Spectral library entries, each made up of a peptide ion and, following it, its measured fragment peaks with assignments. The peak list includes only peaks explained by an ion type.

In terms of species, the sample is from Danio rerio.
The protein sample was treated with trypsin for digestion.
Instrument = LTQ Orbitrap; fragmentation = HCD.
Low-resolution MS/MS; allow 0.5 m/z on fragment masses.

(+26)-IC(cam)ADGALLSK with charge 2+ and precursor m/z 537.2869
129.18 19 y1-18
147.14 16 y1
234.16 38 y2
272.17 73 a2
300.11 62 b2
347.25 19 y3
371.19 9 b3
460.34 8 y4
486.14 9 b4
543.25 23 b5
544.21 7 b5 13C
586.28 7 a6
588.38 23 y6
614.27 47 b6
615.23 15 b6 13C
703.36 31 y7
704.38 8 y7 13C
727.32 11 b7
728.30 5 b7 13C
774.41 100 y8
775.42 41 y8 13C
840.44 1 b8
917.45 4 y9-17
934.42 11 y9
935.51 5 y9 13C
Chance of being right: 90%